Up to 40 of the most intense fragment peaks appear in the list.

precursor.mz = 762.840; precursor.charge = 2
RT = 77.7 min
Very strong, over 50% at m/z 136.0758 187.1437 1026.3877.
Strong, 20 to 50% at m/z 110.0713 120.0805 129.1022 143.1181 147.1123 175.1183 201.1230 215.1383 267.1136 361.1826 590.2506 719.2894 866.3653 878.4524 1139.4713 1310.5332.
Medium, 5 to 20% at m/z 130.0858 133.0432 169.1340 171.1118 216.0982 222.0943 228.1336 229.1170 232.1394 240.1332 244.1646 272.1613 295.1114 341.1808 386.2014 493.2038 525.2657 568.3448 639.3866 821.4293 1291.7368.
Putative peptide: TLGNIC(+57.02)FENDEGR
Estimated probability: 99%
Mods: carbamidomethylation on C6 | Elemental formula: C62H97N19O24S | Share of listed intensity explained: 56% | Backbone bonds with an ion: 10 of 12 | From protein: Rap1 GTPase-GDP dissociation stimulator 1 (MEDL_2436, A0A8S3PTK3) | Taxon: Mytilus edulis | Stretches of unproven order: T1-L2, N9-D10
Ion assignments: Imm-F (120.0805); Imm-C(cam) (133.0432); int. LG-CO (143.1181); int. LG (171.1118); y1 (175.1183); a2 (187.1437); b2 (215.1383); int. NI (228.1336); y2 (232.1394); a3 (244.1646); b3 (272.1613); y3 (361.1826); b4 (386.2014); y5 (590.2506); y6 (719.2894); y7 (866.3653); y8 (1026.3877); y9 (1139.4713); y11 (1310.5332)

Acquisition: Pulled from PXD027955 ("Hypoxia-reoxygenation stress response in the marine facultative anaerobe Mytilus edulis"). Species: Mytilus edulis. The study tests how isolated mitochondria of the blue mussel respond to acute hypoxia-reoxygenation stress (10 min anoxia then 15 min reoxygenation) compared with normoxic controls. Enriched mitochondrial phosphoproteins were analysed by label-free LC-MS/MS in five biological replicates per condition. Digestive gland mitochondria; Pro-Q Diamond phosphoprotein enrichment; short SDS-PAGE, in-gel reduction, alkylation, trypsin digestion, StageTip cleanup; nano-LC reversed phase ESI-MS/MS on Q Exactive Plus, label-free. Sample details: material: digestive gland mitochondria; extract: phosphoprotein enrichment; treatment: normoxic control. Proteins were digested with trypsin.